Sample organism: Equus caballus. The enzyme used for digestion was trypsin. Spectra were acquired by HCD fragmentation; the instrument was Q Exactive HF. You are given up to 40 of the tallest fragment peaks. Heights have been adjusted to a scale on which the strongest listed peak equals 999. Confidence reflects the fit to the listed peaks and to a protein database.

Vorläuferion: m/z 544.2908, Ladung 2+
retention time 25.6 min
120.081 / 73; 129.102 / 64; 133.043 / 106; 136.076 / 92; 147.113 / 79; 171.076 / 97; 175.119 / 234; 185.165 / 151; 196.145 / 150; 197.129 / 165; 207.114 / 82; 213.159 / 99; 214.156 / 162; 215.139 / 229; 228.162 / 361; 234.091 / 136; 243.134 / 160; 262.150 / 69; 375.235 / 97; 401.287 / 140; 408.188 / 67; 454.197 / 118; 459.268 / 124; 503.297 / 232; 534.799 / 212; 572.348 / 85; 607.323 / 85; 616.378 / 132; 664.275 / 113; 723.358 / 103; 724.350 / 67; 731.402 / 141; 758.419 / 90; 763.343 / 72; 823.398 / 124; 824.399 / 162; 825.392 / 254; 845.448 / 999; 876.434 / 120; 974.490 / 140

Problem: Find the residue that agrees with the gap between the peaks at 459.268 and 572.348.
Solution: Subtraction gives 113.080, which matches the residue mass of leucine or isoleucine (L/I) (113.084).

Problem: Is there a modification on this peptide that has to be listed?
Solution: No modification to report.

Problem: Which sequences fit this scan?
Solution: IESGELGLNR
ID confidence: very high

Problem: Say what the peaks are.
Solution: y1 = 175.119; a2 = 215.139; b2 = 243.134; y4 = 459.268; y5 = 572.348; y7 = 758.419; y8 = 845.448; y9 = 974.490

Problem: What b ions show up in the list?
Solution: b2.